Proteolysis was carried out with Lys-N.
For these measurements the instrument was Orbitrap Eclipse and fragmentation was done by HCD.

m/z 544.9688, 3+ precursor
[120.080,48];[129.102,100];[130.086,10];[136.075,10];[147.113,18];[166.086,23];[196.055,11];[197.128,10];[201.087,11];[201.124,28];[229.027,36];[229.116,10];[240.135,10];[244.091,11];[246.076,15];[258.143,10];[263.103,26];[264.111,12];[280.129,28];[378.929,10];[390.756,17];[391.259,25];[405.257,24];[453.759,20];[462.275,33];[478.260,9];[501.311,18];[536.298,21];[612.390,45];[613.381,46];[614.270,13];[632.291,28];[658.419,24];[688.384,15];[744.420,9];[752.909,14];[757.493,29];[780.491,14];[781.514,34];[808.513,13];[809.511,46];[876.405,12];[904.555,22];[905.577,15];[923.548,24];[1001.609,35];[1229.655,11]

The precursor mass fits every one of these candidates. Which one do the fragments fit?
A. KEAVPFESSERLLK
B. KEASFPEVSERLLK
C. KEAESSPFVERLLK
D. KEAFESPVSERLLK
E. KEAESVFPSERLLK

Candidate C, KEAESSPFVERLLK. Compare the matched b and y ions: 5 for A, 5 for B, 11 for C, 5 for D and 5 for E.

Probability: 99%
Assigned peaks: 120.080 (imm(F)); 129.102 (y1-18); 130.086 (y1-17); 147.113 (y1); 240.135 (b2-18); 258.143 (b2); 501.311 (y8^2); 614.270 (b6-18); 632.291 (b6); 658.419 (y5); 688.384 (y12^2); 752.909 (y13^2); 757.493 (y6); 876.405 (b8); 904.555 (y7); 1001.609 (y8)